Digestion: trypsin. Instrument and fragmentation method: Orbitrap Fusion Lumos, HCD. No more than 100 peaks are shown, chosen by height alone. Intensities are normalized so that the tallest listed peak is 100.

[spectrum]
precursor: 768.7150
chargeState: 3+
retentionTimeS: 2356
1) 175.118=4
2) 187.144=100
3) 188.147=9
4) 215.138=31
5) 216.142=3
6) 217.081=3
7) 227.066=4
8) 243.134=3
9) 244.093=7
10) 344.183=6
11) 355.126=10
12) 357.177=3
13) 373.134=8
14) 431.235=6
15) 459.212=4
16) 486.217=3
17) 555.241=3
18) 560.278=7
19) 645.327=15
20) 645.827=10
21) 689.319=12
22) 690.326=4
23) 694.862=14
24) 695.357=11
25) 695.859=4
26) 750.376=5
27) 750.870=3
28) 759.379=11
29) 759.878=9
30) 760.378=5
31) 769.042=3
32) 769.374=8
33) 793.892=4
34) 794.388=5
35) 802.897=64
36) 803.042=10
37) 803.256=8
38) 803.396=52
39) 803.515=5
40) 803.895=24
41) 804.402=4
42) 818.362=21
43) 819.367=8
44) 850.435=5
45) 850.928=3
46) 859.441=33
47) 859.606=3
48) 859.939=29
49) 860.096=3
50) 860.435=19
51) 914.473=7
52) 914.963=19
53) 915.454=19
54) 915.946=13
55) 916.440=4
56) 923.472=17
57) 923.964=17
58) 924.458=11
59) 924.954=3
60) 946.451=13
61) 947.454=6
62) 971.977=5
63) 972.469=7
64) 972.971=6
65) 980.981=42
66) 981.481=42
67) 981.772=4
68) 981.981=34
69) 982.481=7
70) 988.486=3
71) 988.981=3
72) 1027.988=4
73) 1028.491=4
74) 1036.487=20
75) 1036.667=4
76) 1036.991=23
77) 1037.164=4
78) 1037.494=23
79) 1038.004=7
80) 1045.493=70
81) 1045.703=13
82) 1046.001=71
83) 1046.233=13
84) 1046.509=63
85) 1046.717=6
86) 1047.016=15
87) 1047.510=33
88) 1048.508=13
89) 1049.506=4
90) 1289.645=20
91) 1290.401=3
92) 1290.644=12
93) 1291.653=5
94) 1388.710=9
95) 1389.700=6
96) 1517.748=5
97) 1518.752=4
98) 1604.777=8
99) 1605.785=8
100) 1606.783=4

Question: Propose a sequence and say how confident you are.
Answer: TLEDQLSEVK[GG]TKEEEQQR
Estimated probability: 98%
Lower-ranked matches: none found

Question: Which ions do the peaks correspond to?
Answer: 175.12 y1 +R; 431.24 y3 +QQ; 560.28 y4 +E; 689.32 y5 +E; 818.36 y6 +E; 946.45 y7 +K; 1289.65 y9 +K[GG]T; 645.33 y9²⁺; 1388.71 y10 +V; 694.86 y10²⁺; 1517.75 y11 +E; 759.38 y11²⁺; 1604.78 y12 +S; 802.90 y12²⁺; 859.44 y13²⁺ +L; 923.47 y14²⁺ +Q; 980.98 y15²⁺ +D; 1045.49 y16²⁺ +E; 215.14 b2 +TL; 344.18 b3 +E; 459.21 b4 +D; 750.38 y11-H2O²⁺; 793.89 y12-H2O²⁺; 794.39 y12-NH3²⁺; 850.44 y13-H2O²⁺; 914.47 y14-H2O²⁺; 914.96 y14-NH3²⁺; 971.98 y15-H2O²⁺; 972.47 y15-NH3²⁺; 1036.49 y16-H2O²⁺; 187.14 a2; 217.08 SE internal; 243.13 LE internal; 244.09 DQ internal; 355.13 EDQ-H2O internal; 357.18 DQL internal; 373.13 EDQ internal; 486.22 LEDQ internal; 188.15 a2 13C; 216.14 b2 13C; 645.83 y9²⁺ 13C; 690.33 y5 13C; 695.36 y10²⁺ 13C; 695.86 y10²⁺ 13C2; 759.88 y11²⁺ 13C; 760.38 y11²⁺ 13C2; 803.40 y12²⁺ 13C; 803.90 y12²⁺ 13C2; 804.40 y12²⁺ 13C3; 819.37 y6 13C; 859.94 y13²⁺ 13C; 860.44 y13²⁺ 13C2; 947.45 y7 13C; 972.97 y15-NH3²⁺ 13C; 981.48 y15²⁺ 13C; 981.98 y15²⁺ 13C2; 982.48 y15²⁺ 13C3; 1036.99 y16-H2O²⁺ 13C; 1037.49 y16-H2O²⁺ 13C2; 1038.00 y16-H2O²⁺ 13C3; 1046.00 y16²⁺ 13C; 1046.51 y16²⁺ 13C2; 1047.02 y16²⁺ 13C3; 1290.64 y9 13C; 1291.65 y9 13C2; 1518.75 y11 13C; 1605.79 y12 13C; 1606.78 y12 13C2

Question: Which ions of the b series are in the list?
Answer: b2, b3 and b4.

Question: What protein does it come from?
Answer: Myosin-4 (Myh4, Q5SX39), residues 1255 to 1272.

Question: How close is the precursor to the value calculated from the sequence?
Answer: Expected m/z 768.7153; deviation -0.4 ppm.